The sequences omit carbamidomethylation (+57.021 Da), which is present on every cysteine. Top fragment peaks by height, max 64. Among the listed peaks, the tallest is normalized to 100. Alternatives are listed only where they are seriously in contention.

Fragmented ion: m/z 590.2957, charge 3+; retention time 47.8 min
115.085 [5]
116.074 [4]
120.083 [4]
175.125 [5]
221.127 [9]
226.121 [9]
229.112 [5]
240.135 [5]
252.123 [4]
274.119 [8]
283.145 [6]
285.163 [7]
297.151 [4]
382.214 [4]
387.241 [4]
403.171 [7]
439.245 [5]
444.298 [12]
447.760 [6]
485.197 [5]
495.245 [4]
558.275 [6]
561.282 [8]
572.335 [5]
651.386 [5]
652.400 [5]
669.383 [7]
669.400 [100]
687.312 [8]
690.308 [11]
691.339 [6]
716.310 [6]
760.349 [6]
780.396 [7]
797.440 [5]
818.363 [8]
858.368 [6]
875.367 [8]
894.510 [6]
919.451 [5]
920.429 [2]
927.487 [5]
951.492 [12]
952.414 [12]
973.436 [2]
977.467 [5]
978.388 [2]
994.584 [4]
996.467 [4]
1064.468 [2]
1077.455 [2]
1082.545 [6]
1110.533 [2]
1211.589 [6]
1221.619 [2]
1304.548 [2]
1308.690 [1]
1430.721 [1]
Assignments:
- y1, 175.13
- y4, 444.30
- y5, 572.34
- y6, 669.40
- y7, 797.44
- y8, 894.51
- y8^2+, 447.76
- y10, 1082.55
- y11, 1211.59
- b3, 285.16
- b5, 558.28
- b6, 687.31
- b7, 818.36
- b8, 875.37
- y6-NH3, 652.40
- y8-NH3^2+, 439.25
- b8-NH3, 858.37
- PQ internal, 226.12
- IC internal, 274.12
Top hit: NGICLEMGPQPQGVLR
Chance of being right: 99%
Precursor mass error: -6.1 ppm | Bonds covered: 10 of 15 | Observed mass: 1767.865 Da

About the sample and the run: Peptides were produced with trypsin as the protease.